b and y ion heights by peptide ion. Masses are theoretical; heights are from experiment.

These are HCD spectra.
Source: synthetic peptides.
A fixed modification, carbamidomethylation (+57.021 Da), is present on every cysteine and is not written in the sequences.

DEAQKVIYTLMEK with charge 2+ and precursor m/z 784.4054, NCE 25
147.113 173 y1
245.077 139 b2
276.155 39 y2
407.196 31 y3
444.173 36 b4
520.280 30 y4
626.852 28 y10(2+)
662.371 102 y11(2+)
671.336 99 b6
726.892 140 y12(2+)
784.420 10000 b7
897.475 73 y7
996.543 127 y8
1124.638 75 y9

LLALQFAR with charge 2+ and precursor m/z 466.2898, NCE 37
175.119 1849 y1
227.175 3181 b2
246.156 469 y2
298.213 817 b3
317.687 61 y5(2+)
393.224 1302 y3
521.283 2419 y4
634.367 2747 y5
705.404 10000 y6
818.488 1769 y7

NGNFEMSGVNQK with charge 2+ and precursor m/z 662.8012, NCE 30
147.113 1254 y1
172.072 3613 b2
275.171 999 y2
286.115 4465 b3
389.214 5698 y3
433.183 2023 b4
488.283 696 y4
520.247 166 y9(2+)
545.304 3665 y5
562.226 477 b5
632.336 8325 y6
763.377 10000 y7
837.320 132 b8
892.419 8599 y8
1039.488 6528 y9
1153.531 1207 y10
1210.552 245 y11

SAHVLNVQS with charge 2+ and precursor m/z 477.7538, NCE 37
106.050 2878 y1
234.108 1593 y2
296.135 9219 b3
395.204 10000 b4
508.288 5449 b5
622.331 8838 b6
721.399 2083 b7